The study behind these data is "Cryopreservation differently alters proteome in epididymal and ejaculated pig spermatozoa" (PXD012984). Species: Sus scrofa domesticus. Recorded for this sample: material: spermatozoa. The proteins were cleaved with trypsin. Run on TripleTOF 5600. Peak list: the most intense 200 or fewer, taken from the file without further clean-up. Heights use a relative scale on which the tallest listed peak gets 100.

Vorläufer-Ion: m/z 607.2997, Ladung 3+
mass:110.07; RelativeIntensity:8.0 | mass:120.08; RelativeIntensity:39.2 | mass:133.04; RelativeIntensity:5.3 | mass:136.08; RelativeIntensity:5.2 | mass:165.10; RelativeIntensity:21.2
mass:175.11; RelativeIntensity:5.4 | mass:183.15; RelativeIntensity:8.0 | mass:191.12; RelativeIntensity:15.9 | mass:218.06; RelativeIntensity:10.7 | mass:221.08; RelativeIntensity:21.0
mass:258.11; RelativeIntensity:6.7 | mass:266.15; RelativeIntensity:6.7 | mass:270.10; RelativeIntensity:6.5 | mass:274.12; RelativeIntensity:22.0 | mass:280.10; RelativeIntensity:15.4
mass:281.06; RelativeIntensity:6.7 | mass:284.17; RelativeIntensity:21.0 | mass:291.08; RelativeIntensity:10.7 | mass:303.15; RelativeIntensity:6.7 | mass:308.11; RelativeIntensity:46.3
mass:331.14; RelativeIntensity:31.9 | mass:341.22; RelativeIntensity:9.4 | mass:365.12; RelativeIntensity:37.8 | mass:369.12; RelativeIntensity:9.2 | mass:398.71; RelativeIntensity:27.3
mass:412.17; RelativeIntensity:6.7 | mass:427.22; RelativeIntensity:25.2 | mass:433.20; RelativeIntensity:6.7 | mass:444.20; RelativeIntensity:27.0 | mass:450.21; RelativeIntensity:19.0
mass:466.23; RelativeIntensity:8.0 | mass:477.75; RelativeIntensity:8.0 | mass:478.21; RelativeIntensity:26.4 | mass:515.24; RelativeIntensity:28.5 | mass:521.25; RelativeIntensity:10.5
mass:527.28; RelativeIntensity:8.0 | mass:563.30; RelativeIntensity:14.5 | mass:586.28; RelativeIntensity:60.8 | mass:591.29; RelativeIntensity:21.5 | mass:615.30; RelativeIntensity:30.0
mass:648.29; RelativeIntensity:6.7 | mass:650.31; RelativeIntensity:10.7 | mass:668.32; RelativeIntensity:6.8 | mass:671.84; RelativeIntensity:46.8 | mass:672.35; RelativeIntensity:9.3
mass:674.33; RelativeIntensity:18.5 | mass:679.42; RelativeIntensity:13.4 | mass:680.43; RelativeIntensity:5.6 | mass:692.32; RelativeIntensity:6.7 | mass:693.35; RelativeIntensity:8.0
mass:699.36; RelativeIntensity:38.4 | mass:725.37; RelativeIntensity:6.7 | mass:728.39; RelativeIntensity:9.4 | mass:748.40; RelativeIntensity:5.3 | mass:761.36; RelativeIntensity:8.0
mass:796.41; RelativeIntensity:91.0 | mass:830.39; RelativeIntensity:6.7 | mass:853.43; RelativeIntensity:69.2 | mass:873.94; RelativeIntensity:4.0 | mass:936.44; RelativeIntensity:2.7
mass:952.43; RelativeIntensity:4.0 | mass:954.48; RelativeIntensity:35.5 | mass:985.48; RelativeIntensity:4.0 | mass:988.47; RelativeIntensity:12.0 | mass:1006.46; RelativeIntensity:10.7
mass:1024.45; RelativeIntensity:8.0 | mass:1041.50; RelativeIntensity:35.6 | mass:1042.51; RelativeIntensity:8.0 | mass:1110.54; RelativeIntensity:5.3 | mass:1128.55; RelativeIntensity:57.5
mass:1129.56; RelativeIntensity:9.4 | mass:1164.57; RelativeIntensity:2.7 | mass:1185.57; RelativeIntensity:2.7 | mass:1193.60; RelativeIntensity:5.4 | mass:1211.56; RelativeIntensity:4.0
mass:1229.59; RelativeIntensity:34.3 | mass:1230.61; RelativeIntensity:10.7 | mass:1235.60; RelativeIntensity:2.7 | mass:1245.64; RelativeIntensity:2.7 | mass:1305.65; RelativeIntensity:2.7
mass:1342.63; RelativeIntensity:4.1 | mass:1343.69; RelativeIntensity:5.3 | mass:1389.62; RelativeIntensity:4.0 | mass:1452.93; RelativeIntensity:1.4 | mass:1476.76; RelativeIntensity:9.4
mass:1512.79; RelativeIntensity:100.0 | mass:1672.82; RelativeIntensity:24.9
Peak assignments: 284.17 = y2 | 444.20 = y3 | 515.24 = y4 | 586.28 = y5 | 699.36 = y6 | 796.41 = y7 | 398.71 = y7²⁺ | 853.43 = y8 | 427.22 = y8²⁺ | 954.48 = y9 | 477.75 = y9²⁺ | 1041.50 = y10 | 521.25 = y10²⁺ | 1128.55 = y11 | 1229.59 = y12 | 615.30 = y12²⁺ | 671.84 = y13²⁺ | 728.39 = y14²⁺ | 1512.79 = y15 | 1672.82 = y16 | 308.11 = b2 | 365.12 = b3 | 478.21 = b4 | 591.29 = b5 | 1305.65 = b13 | 1110.54 = y11-H2O | 1211.56 = y12-H2O | 748.40 = y15-NH3²⁺ | 674.33 = b6-H2O | 761.36 = b7-H2O | 1006.46 = b10-H2O | 450.21 = a4 | 563.30 = a5 | 218.06 = int. C[Carbamidomethyl]G | 110.07 = H immonium | 120.08 = F immonium | 133.04 = C(cam) immonium | 1042.51 = y10+i | 1129.56 = y11+i
Top candidate: FC[Carbamidomethyl]GLLTSSTGPLAAC[Carbamidomethyl]HK, probability 99%
PTMs: carbamidomethylation on C2 and carbamidomethylation on C15
Formula: C78H126N22O24S2
Calculated monoisotopic mass: 1818.8757 Da
Mass error: +0.9 ppm
Share of listed intensity explained: 73%
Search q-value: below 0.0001